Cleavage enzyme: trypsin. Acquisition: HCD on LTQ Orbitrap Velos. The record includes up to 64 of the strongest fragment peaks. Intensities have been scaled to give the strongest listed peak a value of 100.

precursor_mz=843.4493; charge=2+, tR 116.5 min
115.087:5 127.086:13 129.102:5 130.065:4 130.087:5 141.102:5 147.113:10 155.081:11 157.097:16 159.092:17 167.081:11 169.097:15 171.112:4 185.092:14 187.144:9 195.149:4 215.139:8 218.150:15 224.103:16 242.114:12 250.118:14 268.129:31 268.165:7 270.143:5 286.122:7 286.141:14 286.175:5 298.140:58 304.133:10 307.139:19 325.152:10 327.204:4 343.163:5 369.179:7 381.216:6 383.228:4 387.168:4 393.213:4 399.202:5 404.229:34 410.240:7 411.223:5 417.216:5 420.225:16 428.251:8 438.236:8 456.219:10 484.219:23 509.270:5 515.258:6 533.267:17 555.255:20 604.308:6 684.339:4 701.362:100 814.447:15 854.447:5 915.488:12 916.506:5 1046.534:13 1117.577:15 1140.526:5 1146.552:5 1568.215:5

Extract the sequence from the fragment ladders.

Given a precursor m/z of 843.4493 and a charge of 2+, the neutral mass equals 1684.884 Da.

The y ladder begins at 19.018 (water plus a proton) and is read from the C-terminus:
y1 147.113: +128.095 = K
y2 218.150: +71.037 = A
y3 404.229: +186.079 = W
y4 533.267: +129.038 = E
y5 604.308: +71.041 = A
y6 701.362: +97.054 = P
y7 814.447: +113.085 = L/I
y8 915.488: +101.041 = T
y9 1046.534: +131.046 = M
y10 1117.577: +71.043 = A
Last y ion to whole peptide (MH+): 568.31 = unidentified residues

Series: b; read from: N-terminus; start: a proton (1.007):
b2 171.112: +170.105 = a gap that fits A + V, or G + L/I (order open)
b3 268.165: +97.053 = P

Joining the ladders at b 268.165 and y 1117.577: 301.16 = unidentified residues

Partial sequence: (170.105 Da)P(301.16 Da)AMTLPAEWAK. Any L could be I.

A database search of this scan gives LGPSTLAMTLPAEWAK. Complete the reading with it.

170.105 Da is LG, whose residues add up to 170.106.
301.16 Da is STL, whose residues add up to 301.164.
The whole peptide comes to 1684.886 Da, against 1684.884 measured.

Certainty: 99%
Fragment assignments:
129.102	y(1)-H2O
130.087	y(1)-NH3
147.113	y(1)
159.092	immonium W
171.112	b(2)
218.150	y(2)
224.103	internal GPS-H2O
242.114	internal GPS
268.129	internal PST-H2O
268.165	b(3)
286.122	internal AMT-H2O
286.141	internal PST
286.175	internal TLA
298.140	internal PAE
304.133	internal AMT
343.163	internal GPST
383.228	internal TLPA
387.168	internal AEW
404.229	y(3)
411.223	internal LPAE
417.216	internal TLAM
438.236	b(5)-H2O
484.219	internal PAEW
515.258	y(4)-H2O
533.267	y(4)
555.255	internal PAEWA
604.308	y(5)
684.339	y(6)-NH3
701.362	y(6)
814.447	y(7)
854.447	b(9)-H2O
915.488	y(8)
1046.534	y(9)
1117.577	y(10)